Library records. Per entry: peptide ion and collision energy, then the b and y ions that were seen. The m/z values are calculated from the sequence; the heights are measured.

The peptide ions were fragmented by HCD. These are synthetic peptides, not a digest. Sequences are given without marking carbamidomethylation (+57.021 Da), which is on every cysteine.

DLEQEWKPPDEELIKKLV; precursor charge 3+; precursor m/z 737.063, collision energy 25
118.086 ... 13 [y1]
229.118 ... 73 [b2]
231.170 ... 15 [y2]
357.268 ... 10 [y6++]
358.161 ... 51 [b3]
359.265 ... 14 [y3]
421.789 ... 9 [y7++]
486.219 ... 13 [b4]
486.310 ... 20 [y8++]
487.360 ... 12 [y4]
592.350 ... 6 [y10++]
600.444 ... 13 [y5]
615.262 ... 38 [b5]
640.877 ... 100 [y11++]
704.924 ... 62 [y12++]
713.528 ... 8 [y6]
797.964 ... 66 [y13++]
801.341 ... 15 [b6]
862.485 ... 60 [y14++]
926.514 ... 60 [y15++]
929.436 ... 6 [b7]
990.010 ... 13 [b16++]
991.036 ... 42 [y16++]
1046.552 ... 9 [b17++]
1280.746 ... 21 [y11]

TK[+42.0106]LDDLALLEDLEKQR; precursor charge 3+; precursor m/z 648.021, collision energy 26
272.160 ... 23 [b2]
303.178 ... 1 [y2]
385.245 ... 5 [b3]
394.717 ... 1 [y6++]
431.272 ... 2 [y3]
456.755 ... 1 [b8++]
459.238 ... 1 [y7++]
515.780 ... 3 [y8++]
560.315 ... 2 [y4]
572.322 ... 3 [y9++]
607.841 ... 3 [y10++]
664.383 ... 4 [y11++]
673.399 ... 2 [y5]
721.896 ... 6 [y12++]
728.383 ... 1 [b6]
779.410 ... 32 [y13++]
788.426 ... 4 [y6]
799.420 ... 3 [b7]
835.952 ... 100 [y14++]
912.504 ... 2 [b8]
917.469 ... 7 [y7]
921.004 ... 5 [y15++]
1030.553 ... 5 [y8]
1143.637 ... 3 [y9]
1214.674 ... 1 [y10]

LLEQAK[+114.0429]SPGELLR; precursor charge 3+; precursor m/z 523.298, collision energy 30
175.119 ... 12 [y1]
227.175 ... 39 [b2]
288.203 ... 7 [y2]
342.706 ... 57 [y6++]
356.218 ... 7 [b3]
386.222 ... 9 [y7++]
401.287 ... 15 [y3]
484.277 ... 4 [b4]
507.291 ... 11 [y8++]
530.330 ... 9 [y4]
542.809 ... 12 [y9++]
555.314 ... 7 [b5]
587.351 ... 31 [y5]
606.838 ... 4 [y10++]
671.360 ... 11 [y11++]
684.404 ... 100 [y6]
727.902 ... 7 [y12++]
771.436 ... 62 [y7]
797.452 ... 2 [b6]
884.484 ... 3 [b7]
1013.574 ... 8 [y8]
1084.611 ... 9 [y9]

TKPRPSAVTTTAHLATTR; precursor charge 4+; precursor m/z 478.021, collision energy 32
175.119 ... 3 [y1]
230.150 ... 6 [b2]
349.701 ... 15 [y6++]
377.214 ... 4 [y3]
385.219 ... 3 [y7++]
435.743 ... 3 [y8++]
448.251 ... 22 [y4]
486.267 ... 3 [y9++]
528.294 ... 1 [y15+++]
536.791 ... 4 [y10++]
560.644 ... 100 [y16+++]
580.357 ... 1 [b5]
603.343 ... 2 [y17+++]
665.360 ... 1 [y13++]
698.394 ... 13 [y6]
713.886 ... 4 [y14++]
738.426 ... 1 [b7]
769.432 ... 6 [y7]
870.479 ... 4 [y8]
971.527 ... 2 [y9]
1072.575 ... 2 [y10]

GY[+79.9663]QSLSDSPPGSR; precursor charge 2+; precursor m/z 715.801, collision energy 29
175.119 ... 4 [y1]
262.151 ... 2 [y2]
301.058 ... 24 [b2]
319.172 ... 4 [y3]
416.225 ... 19 [y4]
429.117 ... 33 [b3]
513.278 ... 63 [y5]
516.149 ... 20 [b4]
565.775 ... 3 [y11++]
600.310 ... 45 [y6]
629.233 ... 6 [b5]
715.337 ... 45 [y7]
802.369 ... 100 [y8]
831.292 ... 1 [b7]
915.453 ... 27 [y9]
918.324 ... 4 [b8]
1002.485 ... 45 [y10]
1015.377 ... 2 [b9]
1130.544 ... 5 [y11]

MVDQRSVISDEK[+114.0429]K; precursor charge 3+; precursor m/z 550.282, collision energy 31
147.113 ... 7 [y1]
231.116 ... 13 [b2]
346.143 ... 2 [b3]
359.171 ... 5 [b6++]
360.680 ... 2 [y5++]
389.251 ... 13 [y2]
408.705 ... 3 [b7++]
417.222 ... 2 [y6++]
518.293 ... 10 [y3]
588.323 ... 3 [y9++]
633.320 ... 9 [y4]
652.352 ... 39 [y10++]
709.865 ... 100 [y11++]
717.335 ... 24 [b6]
720.352 ... 38 [y5]
751.867 ... 1 [b12++]
759.400 ... 45 [y12++]
816.403 ... 19 [b7]
833.436 ... 12 [y6]
929.487 ... 3 [b8]
932.505 ... 1 [y7]
1019.537 ... 1 [y8]

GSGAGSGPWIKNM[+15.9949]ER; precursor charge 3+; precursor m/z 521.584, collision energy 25
145.061 ... 12 [b2]
202.082 ... 6 [b3]
273.119 ... 7 [b4]
330.141 ... 1 [b5]
347.171 ... 1 [y5++]
545.279 ... 5 [y8++]
565.240 ... 3 [y4]
573.790 ... 16 [y9++]
617.306 ... 16 [y10++]
645.817 ... 100 [y11++]
681.335 ... 22 [y12++]
693.335 ... 4 [y5]
709.846 ... 67 [y13++]
806.419 ... 1 [y6]

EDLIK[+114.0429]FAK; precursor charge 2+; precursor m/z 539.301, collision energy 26
147.113 ... 18 [y1]
218.150 ... 13 [y2]
245.077 ... 21 [b2]
358.161 ... 21 [b3]
360.724 ... 10 [y5++]
365.218 ... 37 [y3]
417.266 ... 15 [y6++]
471.245 ... 3 [b4]
474.779 ... 3 [y7++]
607.356 ... 100 [y4]
713.383 ... 2 [b5]
720.440 ... 40 [y5]
833.524 ... 23 [y6]
860.451 ... 1 [b6]
931.488 ... 3 [b7]
948.551 ... 6 [y7]

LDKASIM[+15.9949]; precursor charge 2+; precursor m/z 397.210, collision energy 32
166.053 ... 100 [y1]
229.118 ... 8 [b2]
279.137 ... 14 [y2]
357.213 ... 4 [b3]
366.169 ... 7 [y3]
428.250 ... 12 [b4]
437.206 ... 7 [y4]
515.282 ... 25 [b5]
565.301 ... 18 [y5]
628.366 ... 4 [b6]
680.328 ... 38 [y6]

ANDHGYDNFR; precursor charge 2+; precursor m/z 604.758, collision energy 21
175.119 ... 16 [y1]
186.087 ... 9 [b2]
301.114 ... 7 [b3]
322.187 ... 4 [y2]
436.230 ... 45 [y3]
438.173 ... 41 [b4]
454.704 ... 100 [y7++]
495.195 ... 15 [b5]
512.218 ... 55 [y8++]
569.239 ... 27 [y9++]
658.258 ... 9 [b6]
714.321 ... 15 [y5]
771.342 ... 79 [y6]
773.285 ... 36 [b7]
887.328 ... 4 [b8]
908.401 ... 16 [y7]
1023.428 ... 10 [y8]
1034.396 ... 4 [b9]

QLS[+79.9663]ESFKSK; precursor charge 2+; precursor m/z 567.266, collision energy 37
147.113 ... 59 [y1]
234.145 ... 100 [y2]
242.150 ... 6 [b2]
362.240 ... 28 [y3]
363.195 ... 7 [y6++]
596.340 ... 68 [y5]
725.383 ... 16 [y6]
892.381 ... 6 [y7]

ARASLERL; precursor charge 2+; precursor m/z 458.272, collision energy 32
132.102 ... 9 [y1]
228.146 ... 18 [b2]
288.203 ... 27 [y2]
386.215 ... 9 [b4]
392.725 ... 36 [b7++]
417.246 ... 18 [y3]
499.299 ... 45 [b5]
530.330 ... 9 [y4]
617.362 ... 45 [y5]
628.341 ... 82 [b6]
688.399 ... 100 [y6]

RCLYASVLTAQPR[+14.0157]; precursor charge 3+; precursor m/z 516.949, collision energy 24
189.135 ... 4 [y1]
286.187 ... 16 [y2]
293.669 ... 8 [y5++]
350.211 ... 12 [y6++]
376.181 ... 2 [b6++]
414.246 ... 20 [y3]
425.716 ... 7 [b7++]
482.258 ... 9 [b8++]
485.283 ... 47 [y4]
532.781 ... 13 [b9++]
586.331 ... 100 [y5]
593.286 ... 7 [b4]
616.854 ... 2 [y11++]
664.324 ... 15 [b5]
699.415 ... 52 [y6]
751.356 ... 34 [b6]
850.424 ... 70 [b7]
963.508 ... 14 [b8]